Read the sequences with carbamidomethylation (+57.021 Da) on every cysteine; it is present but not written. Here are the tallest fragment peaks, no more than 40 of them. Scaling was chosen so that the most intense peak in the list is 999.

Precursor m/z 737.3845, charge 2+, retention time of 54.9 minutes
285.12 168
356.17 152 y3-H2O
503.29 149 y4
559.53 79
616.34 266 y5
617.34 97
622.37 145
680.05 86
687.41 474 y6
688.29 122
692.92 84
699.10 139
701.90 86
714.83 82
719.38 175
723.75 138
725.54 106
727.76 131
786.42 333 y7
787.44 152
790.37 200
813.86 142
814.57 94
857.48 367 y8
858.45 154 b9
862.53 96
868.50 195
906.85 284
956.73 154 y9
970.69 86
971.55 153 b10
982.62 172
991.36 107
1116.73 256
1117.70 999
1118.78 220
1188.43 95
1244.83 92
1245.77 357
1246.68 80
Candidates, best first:
1) GMEQ(+0.98)AVAVAIENLK, 0.85
Molecular formula: C63H108N16O22S
Matched intensity: 29%
Backbone bonds with an ion: 6 of 13
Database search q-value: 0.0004
Residues the ladder does not order: G1-A5, E11-K14

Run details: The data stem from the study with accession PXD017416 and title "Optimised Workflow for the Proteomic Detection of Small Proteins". Source organism: Bacillus subtilis subsp. subtilis str. 168. Sample conditions: strain: 168 trp+; material: cells (intracellular proteins); extract: Lys-C digest; method: LTQ Orbitrap Elite, CID. The spectra were recorded with CID fragmentation. Low-resolution MS/MS; allow 0.5 m/z on fragment masses.